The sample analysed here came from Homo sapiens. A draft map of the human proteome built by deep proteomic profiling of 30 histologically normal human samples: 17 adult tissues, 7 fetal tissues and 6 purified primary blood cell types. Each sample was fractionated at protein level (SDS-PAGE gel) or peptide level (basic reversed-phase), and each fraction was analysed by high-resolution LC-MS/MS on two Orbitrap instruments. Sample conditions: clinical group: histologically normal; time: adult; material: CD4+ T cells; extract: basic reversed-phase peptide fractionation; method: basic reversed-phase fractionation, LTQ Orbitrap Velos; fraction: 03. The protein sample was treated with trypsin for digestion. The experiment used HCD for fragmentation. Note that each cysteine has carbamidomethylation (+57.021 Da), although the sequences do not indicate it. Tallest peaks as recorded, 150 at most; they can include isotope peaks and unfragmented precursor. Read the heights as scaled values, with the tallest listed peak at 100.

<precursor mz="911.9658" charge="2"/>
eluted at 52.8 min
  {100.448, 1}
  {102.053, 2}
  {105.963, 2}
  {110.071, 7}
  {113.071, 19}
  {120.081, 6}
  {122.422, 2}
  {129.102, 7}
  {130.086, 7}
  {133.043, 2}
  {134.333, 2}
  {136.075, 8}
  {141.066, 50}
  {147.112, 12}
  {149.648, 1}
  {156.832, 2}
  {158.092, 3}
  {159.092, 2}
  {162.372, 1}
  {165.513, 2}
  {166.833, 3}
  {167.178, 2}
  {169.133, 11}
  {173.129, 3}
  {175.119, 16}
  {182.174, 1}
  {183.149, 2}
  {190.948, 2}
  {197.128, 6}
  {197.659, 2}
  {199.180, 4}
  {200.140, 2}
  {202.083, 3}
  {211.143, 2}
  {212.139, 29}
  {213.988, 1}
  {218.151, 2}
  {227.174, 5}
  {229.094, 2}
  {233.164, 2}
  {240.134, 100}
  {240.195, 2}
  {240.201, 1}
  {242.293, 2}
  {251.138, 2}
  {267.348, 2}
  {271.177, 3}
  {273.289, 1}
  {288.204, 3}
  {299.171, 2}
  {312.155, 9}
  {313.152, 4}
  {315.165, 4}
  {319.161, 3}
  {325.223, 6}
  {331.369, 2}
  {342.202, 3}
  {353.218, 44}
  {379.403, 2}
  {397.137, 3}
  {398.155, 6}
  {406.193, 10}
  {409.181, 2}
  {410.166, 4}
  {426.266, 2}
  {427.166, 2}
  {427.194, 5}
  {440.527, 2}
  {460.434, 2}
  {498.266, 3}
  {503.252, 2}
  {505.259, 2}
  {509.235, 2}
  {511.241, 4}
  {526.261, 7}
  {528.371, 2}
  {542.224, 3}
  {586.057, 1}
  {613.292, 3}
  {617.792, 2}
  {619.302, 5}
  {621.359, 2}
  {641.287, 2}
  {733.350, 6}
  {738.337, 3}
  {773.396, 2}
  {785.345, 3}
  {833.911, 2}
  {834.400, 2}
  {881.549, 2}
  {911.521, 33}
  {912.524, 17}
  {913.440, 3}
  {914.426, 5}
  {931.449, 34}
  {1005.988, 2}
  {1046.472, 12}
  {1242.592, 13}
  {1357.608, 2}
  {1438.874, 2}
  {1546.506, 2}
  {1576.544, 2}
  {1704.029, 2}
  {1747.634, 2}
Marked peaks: b2 = 240.134, b1 = 141.066, b3 = 353.218, y9 = 931.449, a2 = 212.139, a1 = 113.071, y12 = 1242.592, y1 = 147.112, y10 = 1046.472, internal-PV-CO = 169.133, y4 = 406.193, internal-DPV = 312.155, y1-H2O = 129.102, y1-NH3 = 130.086, internal-PTNNV = 526.261, y7 = 733.350, internal-PV = 197.128, a3 = 325.223, y6 = 619.302, y9-NH3 = 914.426, internal-IL = 227.174, internal-PTNN = 427.194, internal-IL-CO = 199.180, internal-PTN = 313.152, y12-NH3^2 = 613.292, y3 = 319.161, internal-ILD = 342.202, y13 = 1357.608, y5 = 505.259, y8 = 834.400, internal-NN = 229.094
Suggested sequence: (carb)-PVILDPVDPTNNVSGDK [high]
Calculated mass: 1821.9109 Da
Precursor mass error: +3.4 ppm
Bond coverage: 14 of 16
From protein: 2'-5'-oligoadenylate synthase 2 (OAS2, P29728)
Position in protein: 289-305
Species: Homo sapiens
Residues whose order the peaks leave open: P6-V7, G15-D16